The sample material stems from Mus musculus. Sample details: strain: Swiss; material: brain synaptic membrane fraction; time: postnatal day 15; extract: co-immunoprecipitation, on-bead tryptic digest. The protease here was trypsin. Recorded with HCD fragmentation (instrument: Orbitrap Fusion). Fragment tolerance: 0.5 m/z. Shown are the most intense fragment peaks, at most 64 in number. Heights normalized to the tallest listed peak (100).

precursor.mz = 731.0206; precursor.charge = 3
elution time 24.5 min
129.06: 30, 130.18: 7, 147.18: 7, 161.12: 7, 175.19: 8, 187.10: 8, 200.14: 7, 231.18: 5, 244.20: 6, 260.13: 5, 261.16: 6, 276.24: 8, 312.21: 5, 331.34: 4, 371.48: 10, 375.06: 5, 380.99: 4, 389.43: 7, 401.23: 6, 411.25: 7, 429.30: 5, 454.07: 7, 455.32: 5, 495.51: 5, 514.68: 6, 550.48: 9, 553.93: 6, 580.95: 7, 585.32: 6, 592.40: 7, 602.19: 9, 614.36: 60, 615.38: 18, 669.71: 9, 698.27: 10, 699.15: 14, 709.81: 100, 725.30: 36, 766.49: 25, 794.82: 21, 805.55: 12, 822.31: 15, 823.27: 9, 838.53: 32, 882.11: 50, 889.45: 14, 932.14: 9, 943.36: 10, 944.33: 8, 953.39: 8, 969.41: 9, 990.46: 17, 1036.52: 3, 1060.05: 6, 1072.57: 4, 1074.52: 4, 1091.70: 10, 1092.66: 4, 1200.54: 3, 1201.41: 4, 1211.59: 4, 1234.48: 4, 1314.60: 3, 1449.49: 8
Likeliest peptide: RSSSSSTEMM[+15.9949]TTFKPALSAR
Conf.: tentative, 50%
Lower-ranked matches: RSSSSSTEM[+15.9949]MTTFKPALSAR (tentative, 50%)
The peaks do not settle the modification site.
Source protein: SLIT-ROBO Rho GTPase-activating protein 3 (Srgap3, Q812A2)
Taxon: Mus musculus
Fragment ions (first sequence): y1 +R = 175.19, y6 = 614.36, y8 +FK = 889.45, y9 +T = 990.46, y10 +T = 1091.70, b2 +RS = 244.20, b8 = 822.31, b9 +M = 953.39, b10++ +M[+15.9949] = 550.48, b11 +T = 1201.41, b13 +TF = 1449.49, y4-NH3 = 429.30, b4-NH3 = 401.23, a1 = 129.06, y6 13C = 615.38, b8 13C = 823.27, y10 13C = 1092.66